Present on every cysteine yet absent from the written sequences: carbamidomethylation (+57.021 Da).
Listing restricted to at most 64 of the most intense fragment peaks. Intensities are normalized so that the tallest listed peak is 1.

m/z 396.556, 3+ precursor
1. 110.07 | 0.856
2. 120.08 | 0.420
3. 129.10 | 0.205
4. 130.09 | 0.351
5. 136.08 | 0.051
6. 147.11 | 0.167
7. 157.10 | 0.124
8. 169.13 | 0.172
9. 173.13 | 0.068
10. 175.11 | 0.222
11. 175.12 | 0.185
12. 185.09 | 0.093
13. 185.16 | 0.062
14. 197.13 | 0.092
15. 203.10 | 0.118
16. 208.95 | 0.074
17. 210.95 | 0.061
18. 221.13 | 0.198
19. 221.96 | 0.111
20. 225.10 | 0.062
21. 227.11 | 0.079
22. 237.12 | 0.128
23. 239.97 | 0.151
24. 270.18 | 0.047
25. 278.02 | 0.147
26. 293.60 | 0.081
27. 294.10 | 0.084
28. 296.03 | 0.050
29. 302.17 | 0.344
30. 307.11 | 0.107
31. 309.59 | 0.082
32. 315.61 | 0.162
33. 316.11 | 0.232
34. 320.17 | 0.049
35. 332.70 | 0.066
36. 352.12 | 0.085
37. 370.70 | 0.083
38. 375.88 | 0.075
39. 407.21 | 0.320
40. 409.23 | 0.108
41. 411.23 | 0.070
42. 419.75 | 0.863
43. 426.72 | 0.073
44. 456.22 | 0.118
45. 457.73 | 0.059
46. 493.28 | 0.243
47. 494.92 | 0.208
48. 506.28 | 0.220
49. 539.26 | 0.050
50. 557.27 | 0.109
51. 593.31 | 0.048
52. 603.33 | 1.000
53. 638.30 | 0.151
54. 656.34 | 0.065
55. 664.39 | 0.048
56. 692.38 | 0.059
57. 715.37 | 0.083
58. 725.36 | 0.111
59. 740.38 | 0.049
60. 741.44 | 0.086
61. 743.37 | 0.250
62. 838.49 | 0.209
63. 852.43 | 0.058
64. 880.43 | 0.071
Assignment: TTFPQRPNVK (probable)
Modified residues: none
Explained intensity: 31%
Bond coverage: 4 of 9
Precursor neutral mass: 1186.646 Da
Order taken from the database: Q5-V9
What each peak is:
1. 110.07 | 0.856 <unknown>
2. 120.08 | 0.420 <F immonium>
3. 129.10 | 0.205 <y1-H2O>
4. 130.09 | 0.351 <y1-NH3>
5. 136.08 | 0.051 <unknown>
6. 147.11 | 0.167 <y1>
7. 157.10 | 0.124 <unknown>
8. 169.13 | 0.172 <unknown>
9. 173.13 | 0.068 <unknown>
10. 175.11 | 0.222 <a2>
11. 175.12 | 0.185 <unknown>
12. 185.09 | 0.093 <b2-H2O>
13. 185.16 | 0.062 <unknown>
14. 197.13 | 0.092 <unknown>
15. 203.10 | 0.118 <b2>
16. 208.95 | 0.074 <unknown>
17. 210.95 | 0.061 <unknown>
18. 221.13 | 0.198 <unknown>
19. 221.96 | 0.111 <unknown>
20. 225.10 | 0.062 <unknown>
21. 227.11 | 0.079 <unknown>
22. 237.12 | 0.128 <unknown>
23. 239.97 | 0.151 <unknown>
24. 270.18 | 0.047 <unknown>
25. 278.02 | 0.147 <unknown>
26. 293.60 | 0.081 <unknown>
27. 294.10 | 0.084 <unknown>
28. 296.03 | 0.050 <unknown>
29. 302.17 | 0.344 <unknown>
30. 307.11 | 0.107 <unknown>
31. 309.59 | 0.082 <unknown>
32. 315.61 | 0.162 <unknown>
33. 316.11 | 0.232 <unknown>
34. 320.17 | 0.049 <unknown>
35. 332.70 | 0.066 <unknown>
36. 352.12 | 0.085 <unknown>
37. 370.70 | 0.083 <unknown>
38. 375.88 | 0.075 <unknown>
39. 407.21 | 0.320 <unknown>
40. 409.23 | 0.108 <unknown>
41. 411.23 | 0.070 <y7-NH3++>
42. 419.75 | 0.863 <y7++>
43. 426.72 | 0.073 <unknown>
44. 456.22 | 0.118 <unknown>
45. 457.73 | 0.059 <unknown>
46. 493.28 | 0.243 <y8++>
47. 494.92 | 0.208 <unknown>
48. 506.28 | 0.220 <unknown>
49. 539.26 | 0.050 <unknown>
50. 557.27 | 0.109 <b5-H2O>
51. 593.31 | 0.048 <int(PQRPN)>
52. 603.33 | 1.000 <unknown>
53. 638.30 | 0.151 <unknown>
54. 656.34 | 0.065 <unknown>
55. 664.39 | 0.048 <unknown>
56. 692.38 | 0.059 <int(PQRPNV)>
57. 715.37 | 0.083 <unknown>
58. 725.36 | 0.111 <unknown>
59. 740.38 | 0.049 <unknown>
60. 741.44 | 0.086 <y6>
61. 743.37 | 0.250 <unknown>
62. 838.49 | 0.209 <y7>
63. 852.43 | 0.058 <unknown>
64. 880.43 | 0.071 <unknown>

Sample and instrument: The sample comes from Phaffia rhodozyma. Recorded for this sample: strain: CBS 6938; genotype: wild type; material: cells; time: 12 h culture; extract: K-ε-GG ubiquitin remnant peptide enrichment. Digestion enzyme: trypsin. Mass spectrometer: Q Exactive HF-X. Fragmentation method: HCD.